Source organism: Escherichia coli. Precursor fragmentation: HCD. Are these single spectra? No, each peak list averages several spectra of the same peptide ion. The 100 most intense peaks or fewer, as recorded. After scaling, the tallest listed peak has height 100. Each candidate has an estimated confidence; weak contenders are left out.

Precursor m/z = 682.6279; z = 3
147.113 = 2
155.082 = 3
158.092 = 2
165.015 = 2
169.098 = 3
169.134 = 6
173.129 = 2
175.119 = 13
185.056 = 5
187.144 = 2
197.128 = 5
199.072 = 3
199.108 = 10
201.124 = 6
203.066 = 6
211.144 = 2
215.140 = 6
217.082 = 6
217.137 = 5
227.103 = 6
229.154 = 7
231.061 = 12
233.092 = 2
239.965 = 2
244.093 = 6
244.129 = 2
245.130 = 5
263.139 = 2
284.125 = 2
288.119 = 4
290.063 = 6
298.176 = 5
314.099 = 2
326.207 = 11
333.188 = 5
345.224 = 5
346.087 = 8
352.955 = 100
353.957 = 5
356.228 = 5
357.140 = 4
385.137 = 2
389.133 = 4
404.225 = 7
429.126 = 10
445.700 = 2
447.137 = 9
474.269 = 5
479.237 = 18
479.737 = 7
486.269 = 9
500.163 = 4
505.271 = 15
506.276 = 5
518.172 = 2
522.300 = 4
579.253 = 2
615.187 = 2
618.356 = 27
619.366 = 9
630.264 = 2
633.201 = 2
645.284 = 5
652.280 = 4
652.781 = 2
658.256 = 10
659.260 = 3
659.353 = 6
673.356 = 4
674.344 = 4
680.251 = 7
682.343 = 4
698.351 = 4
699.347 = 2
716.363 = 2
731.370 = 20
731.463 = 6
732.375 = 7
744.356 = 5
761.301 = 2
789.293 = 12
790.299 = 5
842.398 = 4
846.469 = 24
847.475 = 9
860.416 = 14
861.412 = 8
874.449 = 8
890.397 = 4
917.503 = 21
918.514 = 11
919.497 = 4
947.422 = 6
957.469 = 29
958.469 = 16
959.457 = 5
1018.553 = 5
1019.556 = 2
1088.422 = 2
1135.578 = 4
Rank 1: NEN[Deamidated]YHMPAMPEGAEEGIR
Match probability: 0.75
Alternative assignments: N[Deamidated]ENYHMPAMPEGAEEGIR (0.25)
Protein's organism: Escherichia coli
Interpreted peaks (first sequence):
957.469: y(9)
731.370: y(7)
479.237: y(9)++
958.469: y(9) M+1
860.416: y(8)
175.119: y(1)
658.256: b(11)++
861.412: y(8) M+1
479.737: y(9)++ M+1
732.375: y(7) M+1
244.093: b(2)
474.269: y(4)
345.224: y(3)
959.457: y(9) M+2
842.398: y(8)-H2O
674.344: y(6)
284.125: int PEG
158.092: y(1)-NH3